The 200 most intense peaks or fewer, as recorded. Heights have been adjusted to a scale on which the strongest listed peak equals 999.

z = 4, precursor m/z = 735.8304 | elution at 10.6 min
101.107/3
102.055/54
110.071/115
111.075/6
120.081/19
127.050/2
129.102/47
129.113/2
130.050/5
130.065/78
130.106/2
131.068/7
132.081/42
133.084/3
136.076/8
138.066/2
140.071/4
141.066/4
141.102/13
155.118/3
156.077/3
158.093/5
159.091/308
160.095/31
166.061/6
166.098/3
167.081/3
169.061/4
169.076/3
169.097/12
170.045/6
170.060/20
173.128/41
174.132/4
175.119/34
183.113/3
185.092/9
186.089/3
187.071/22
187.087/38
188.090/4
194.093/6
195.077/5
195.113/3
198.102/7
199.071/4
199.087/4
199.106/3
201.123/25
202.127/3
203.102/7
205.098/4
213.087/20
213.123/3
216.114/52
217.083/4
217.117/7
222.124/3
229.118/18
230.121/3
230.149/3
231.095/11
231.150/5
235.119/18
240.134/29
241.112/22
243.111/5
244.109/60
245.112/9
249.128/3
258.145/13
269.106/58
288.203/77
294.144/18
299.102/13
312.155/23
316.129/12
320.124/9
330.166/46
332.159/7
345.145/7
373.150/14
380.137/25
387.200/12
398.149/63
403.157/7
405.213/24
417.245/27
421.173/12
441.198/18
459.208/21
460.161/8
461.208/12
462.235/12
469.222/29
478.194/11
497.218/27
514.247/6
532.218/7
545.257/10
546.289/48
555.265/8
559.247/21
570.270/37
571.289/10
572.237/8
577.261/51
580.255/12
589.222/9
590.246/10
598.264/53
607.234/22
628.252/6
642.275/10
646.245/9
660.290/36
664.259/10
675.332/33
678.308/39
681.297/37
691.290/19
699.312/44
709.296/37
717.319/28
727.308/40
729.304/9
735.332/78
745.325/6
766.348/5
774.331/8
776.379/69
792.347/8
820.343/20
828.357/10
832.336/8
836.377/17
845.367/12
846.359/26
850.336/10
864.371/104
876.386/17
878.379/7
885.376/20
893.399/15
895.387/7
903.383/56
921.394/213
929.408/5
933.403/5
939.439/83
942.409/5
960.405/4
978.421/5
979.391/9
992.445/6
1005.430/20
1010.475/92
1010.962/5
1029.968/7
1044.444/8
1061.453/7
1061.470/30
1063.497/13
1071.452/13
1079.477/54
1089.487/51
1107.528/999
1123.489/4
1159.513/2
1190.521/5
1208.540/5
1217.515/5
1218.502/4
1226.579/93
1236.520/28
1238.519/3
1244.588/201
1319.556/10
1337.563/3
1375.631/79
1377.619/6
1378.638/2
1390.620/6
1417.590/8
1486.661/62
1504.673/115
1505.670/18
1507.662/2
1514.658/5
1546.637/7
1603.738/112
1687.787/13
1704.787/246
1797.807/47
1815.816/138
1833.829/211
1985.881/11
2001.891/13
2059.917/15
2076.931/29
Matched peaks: 1107.528 [y9], 159.091 [W immonium], 1704.787 [y14], 921.394 [b9], 1833.829 [y15], 1244.588 [y10], 1815.816 [y15-H2O], 110.071 [H immonium], 1504.673 [y12], 1603.738 [y13], 864.371 [b8], 1226.579 [y10-H2O], 1010.475 [y8], 939.439 [y7], 1375.631 [y11], 288.203 [y2], 776.379 [y6], 398.149 [internal EMH], 1486.661 [y12-H2O], 244.109 [internal GW], 269.106 [internal MH], 903.383 [b9-H2O], 102.055 [E immonium], 216.114 [internal GW-CO], 577.261 [b5], 546.289 [y4], 330.166 [internal ETV], 173.128 [internal TV-CO], 678.308 [b6], 175.119 [y1], 675.332 [y5], 160.095 [W immonium M+1], 2076.931 [y17], 469.222 [internal HPAY], 240.134 [b2-H2O], 1236.520 [b11], 717.319 [b7-H2O], 497.218 [internal VEMH], 417.245 [y3], 846.359 [b8-H2O], 201.123 [internal TV], 380.137 [internal EMH-H2O], 405.213 [b3], 312.155 [internal ETV-H2O], 187.071 [internal GE], 241.112 [internal MH-CO], 459.208 [internal ETVE], 559.247 [b5-H2O], 120.081 [F immonium], 691.290 [internal PAYTEE], 229.118 [internal VE], 235.119 [internal HP], 1505.670 [y12 M+1], 836.377 [a8], 893.399 [a9], 2059.917 [y17-NH3], 373.150 [internal EGW], 258.145 [b2], 141.102 [internal PA-CO], 462.235 [b4], 169.097 [internal PA], 387.200 [b3-H2O], 316.129 [internal WE], 461.208 [internal TVEM], 421.173 [internal FGDT], 1319.556 [b12-H2O], 320.124 [internal FGD], 245.112 [internal GW M+1], 136.076 [Y immonium], 774.331 [b14-H2O++], 332.159 [internal PAY], 1029.968 [y17-H2O++], 217.117 [internal GW-CO M+1], 111.075 [H immonium M+1], 158.093 [y1-NH3], 199.071 [internal DT-H2O], 174.132 [internal TV-CO M+1], 1218.502 [b11-H2O], 205.098 [internal FG], 169.061 [internal GE-H2O], 1123.489 [y19-NH3++], 217.083 [internal DT], 230.149 [a2], 230.121 [internal VE M+1], 183.113 [internal TV-H2O], 101.107 [a1], 1337.563 [b12], 202.127 [internal TV M+1], 129.113 [R immonium]
Top candidate: KEFGDTGEGWETVEMHPAYTEEELR (prob. 99%)
Mods: none
Formula: C128H186N32O46S
Calculated mass: 2939.2920 Da
Precursor mass error: +0.2 ppm
Explained intensity: 76%
Measured neutral mass: 2939.292 Da
Order not fixed by the main ion series: K1-E2, G7-E8

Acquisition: Cell lysates digested, peptides fractionated into many fractions (possibly stable isotope labelled), analysed by LC-MS/MS on an Orbitrap Fusion Lumos; reanalysed with MaxQuant. Conditions of this sample: material: cells. Digestion: trypsin. Which instrument? Orbitrap Fusion Lumos.